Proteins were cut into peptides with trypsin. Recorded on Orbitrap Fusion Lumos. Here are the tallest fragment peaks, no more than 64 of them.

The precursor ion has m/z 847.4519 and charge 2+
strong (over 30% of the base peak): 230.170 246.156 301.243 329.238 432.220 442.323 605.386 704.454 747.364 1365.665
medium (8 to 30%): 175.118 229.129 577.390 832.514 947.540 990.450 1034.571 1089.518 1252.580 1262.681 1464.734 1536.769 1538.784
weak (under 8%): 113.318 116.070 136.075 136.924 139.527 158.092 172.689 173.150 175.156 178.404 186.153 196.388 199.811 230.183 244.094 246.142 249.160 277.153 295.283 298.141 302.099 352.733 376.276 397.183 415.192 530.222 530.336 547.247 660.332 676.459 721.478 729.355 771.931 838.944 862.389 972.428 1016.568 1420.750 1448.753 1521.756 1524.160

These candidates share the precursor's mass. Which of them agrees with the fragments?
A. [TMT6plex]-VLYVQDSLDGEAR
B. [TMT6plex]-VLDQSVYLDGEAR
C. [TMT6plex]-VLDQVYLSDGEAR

Chosen: A ([TMT6plex]-VLYVQDSLDGEAR). Matched b and y ions by option: 20 for A, 12 for B and 12 for C.

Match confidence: confident, 99%
Fragment annotation:
136.075	imm(Y)
158.092	y1-NH3
175.118	y1
229.129	y2-NH3
230.170	tag ion
244.094	internal-QD
246.156	y2
249.160	internal-LY-CO
277.153	internal-LY
301.243	a1
302.099	internal-DGE
329.238	b1
415.192	y4-NH3
432.220	y4
442.323	b2
530.222	y5-NH3
547.247	y5
577.390	a3
605.386	b3
660.332	y6
676.459	a4
704.454	b4
729.355	y7-H2O
747.364	y7
832.514	b5
838.944	parent-NH3²⁺
862.389	y8
947.540	b6
990.450	y9
1016.568	b7-H2O
1034.571	b7
1089.518	y10
1252.580	y11
1262.681	b9
1365.665	y12
1420.750	a11
1448.753	b11